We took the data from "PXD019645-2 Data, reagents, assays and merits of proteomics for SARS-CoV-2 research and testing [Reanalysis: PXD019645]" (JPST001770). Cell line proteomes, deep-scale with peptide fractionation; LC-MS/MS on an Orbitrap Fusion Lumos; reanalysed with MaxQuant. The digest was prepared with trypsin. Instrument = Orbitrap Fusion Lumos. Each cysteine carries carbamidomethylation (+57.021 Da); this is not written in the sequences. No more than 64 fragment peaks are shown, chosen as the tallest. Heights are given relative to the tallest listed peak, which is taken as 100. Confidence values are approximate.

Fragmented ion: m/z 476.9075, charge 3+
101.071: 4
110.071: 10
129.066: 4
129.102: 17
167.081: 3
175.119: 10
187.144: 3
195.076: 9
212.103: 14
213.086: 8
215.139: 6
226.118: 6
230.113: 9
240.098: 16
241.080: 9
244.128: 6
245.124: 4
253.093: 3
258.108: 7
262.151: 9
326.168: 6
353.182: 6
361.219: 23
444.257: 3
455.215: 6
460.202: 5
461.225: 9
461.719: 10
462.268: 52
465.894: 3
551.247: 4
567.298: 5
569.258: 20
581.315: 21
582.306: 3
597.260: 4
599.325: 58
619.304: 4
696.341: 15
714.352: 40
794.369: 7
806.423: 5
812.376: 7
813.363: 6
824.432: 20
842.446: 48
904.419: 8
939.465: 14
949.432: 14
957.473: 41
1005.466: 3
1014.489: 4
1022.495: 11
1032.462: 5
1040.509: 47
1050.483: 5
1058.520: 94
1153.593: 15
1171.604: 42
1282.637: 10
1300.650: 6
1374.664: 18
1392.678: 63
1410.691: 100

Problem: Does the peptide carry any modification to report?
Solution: No, there is none to report.

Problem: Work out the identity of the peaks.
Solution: 101.071 (a1), 110.071 (H immonium), 175.119 (y1), 187.144 (int. IT-CO), 215.139 (int. IT), 230.113 (a2), 240.098 (b2-H2O), 241.080 (b2-NH3), 244.128 (int. DK), 245.124 (y2-NH3), 253.093 (int. DH), 258.108 (b2), 262.151 (y2), 353.182 (b3-H2O), 361.219 (y3), 444.257 (y4-H2O), 455.215 (b4-NH3), 460.202 (int. TDKD), 462.268 (y4), 569.258 (b5-H2O), 581.315 (y5-H2O), 599.325 (y5), 696.341 (y6-H2O), 714.352 (y6), 812.376 (b7-H2O), 813.363 (b7-NH3), 824.432 (y7-H2O), 842.446 (y7), 939.465 (y8-H2O), 949.432 (b8-H2O), 957.473 (y8), 1040.509 (y9-H2O), 1050.483 (b9-H2O), 1058.520 (y9), 1153.593 (y10-H2O), 1171.604 (y10), 1282.637 (y11-H2O), 1300.650 (y11)

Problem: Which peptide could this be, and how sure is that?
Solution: QEITDKDHTVSR (very strong, 99%)

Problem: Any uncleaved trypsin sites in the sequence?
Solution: The enzyme failed to cut after K6, giving a count of 1.

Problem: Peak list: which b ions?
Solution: b2.

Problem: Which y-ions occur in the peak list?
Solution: y1, y2, y3, y4, y5, y6, y7, y8, y9, y10 and y11.

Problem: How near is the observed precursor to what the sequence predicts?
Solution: With a calculated m/z of 476.9074, the error comes to +0.1 ppm.